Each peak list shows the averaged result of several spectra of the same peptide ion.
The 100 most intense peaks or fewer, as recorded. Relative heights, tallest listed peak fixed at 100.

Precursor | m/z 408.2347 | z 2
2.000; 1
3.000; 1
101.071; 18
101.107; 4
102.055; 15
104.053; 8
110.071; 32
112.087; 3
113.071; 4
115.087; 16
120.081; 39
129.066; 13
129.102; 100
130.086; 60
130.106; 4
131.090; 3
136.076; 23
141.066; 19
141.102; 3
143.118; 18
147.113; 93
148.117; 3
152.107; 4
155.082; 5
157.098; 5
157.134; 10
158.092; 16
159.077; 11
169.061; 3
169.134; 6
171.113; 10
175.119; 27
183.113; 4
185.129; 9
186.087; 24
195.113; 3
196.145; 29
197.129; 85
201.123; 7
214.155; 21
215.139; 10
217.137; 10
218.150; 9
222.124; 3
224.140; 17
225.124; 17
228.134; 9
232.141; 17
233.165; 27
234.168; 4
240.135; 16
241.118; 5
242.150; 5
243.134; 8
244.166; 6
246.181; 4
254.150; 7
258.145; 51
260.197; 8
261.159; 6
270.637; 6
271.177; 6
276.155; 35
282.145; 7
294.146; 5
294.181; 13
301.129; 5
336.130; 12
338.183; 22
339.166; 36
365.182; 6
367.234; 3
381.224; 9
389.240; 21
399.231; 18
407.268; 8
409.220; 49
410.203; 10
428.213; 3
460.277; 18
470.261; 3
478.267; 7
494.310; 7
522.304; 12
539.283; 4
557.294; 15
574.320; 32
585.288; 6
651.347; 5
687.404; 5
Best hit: QLNALEK, 99%
PTMs: none | Matched intensity: 46% | Backbone bonds with an ion: 6 of 6 | Species: Escherichia coli | Stretches of unproven order: none
Fragment ions: 129.102 = y1-H2O, 147.113 = y1, 130.086 = y1-NH3, 258.145 = y2-H2O, 339.166 = b3-NH3, 276.155 = y2, 574.320 = y5, 338.183 = b3-H2O, 214.155 = a2, 389.240 = y3, 399.231 = precursor-H2O++, 460.277 = y4, 101.071 = a1, 224.140 = b2-H2O, 225.124 = b2-NH3, 102.055 = immonium E, 557.294 = y5-NH3, 522.304 = b5-H2O, 410.203 = b4-NH3, 687.404 = y6, 242.150 = b2, 651.347 = b6-H2O, 130.106 = y1-H2O iso1, 101.107 = immonium K, 428.213 = int NALE, 148.117 = y1 iso1, 131.090 = y1-NH3 iso1

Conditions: The origin of the sample is Escherichia coli. Which fragmentation method? HCD.